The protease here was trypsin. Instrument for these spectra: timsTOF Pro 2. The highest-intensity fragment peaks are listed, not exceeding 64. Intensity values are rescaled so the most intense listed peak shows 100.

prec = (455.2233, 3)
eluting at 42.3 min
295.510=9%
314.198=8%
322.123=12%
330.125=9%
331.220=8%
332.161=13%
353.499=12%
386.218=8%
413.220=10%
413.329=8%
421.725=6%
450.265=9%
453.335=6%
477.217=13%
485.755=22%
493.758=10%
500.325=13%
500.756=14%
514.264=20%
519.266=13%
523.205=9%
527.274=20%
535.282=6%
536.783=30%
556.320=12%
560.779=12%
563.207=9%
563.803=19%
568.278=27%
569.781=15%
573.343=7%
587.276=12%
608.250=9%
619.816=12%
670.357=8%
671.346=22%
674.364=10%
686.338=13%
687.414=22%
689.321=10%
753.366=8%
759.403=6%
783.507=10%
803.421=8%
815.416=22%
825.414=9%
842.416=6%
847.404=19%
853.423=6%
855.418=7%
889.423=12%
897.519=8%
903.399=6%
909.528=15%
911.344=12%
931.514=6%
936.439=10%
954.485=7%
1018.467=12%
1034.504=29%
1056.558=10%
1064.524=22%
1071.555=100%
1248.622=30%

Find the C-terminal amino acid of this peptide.
R, that is, arginine.

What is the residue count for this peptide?
11 residues.

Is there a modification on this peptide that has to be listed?
Yep: oxidation on M5.

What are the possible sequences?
{"DLTQM[+15.9949]ADELRR": 0.99}

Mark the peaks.
y9-CH4SO (1071.555), y10 (1248.622), y8 (1034.504), y9^2 (568.278), y5-NH3 (671.346), y4-NH3 (556.320), y7-NH3 (889.423), y2-NH3 (314.198), y5-H2O (670.357), y2 (331.220), y4 (573.343), y6 (759.403)

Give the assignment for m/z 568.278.
Identity of m/z 568.278: y9^2 - the last 9 residues (TQMADELRR), charge 2+.

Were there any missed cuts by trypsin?
1, C-terminal to R10.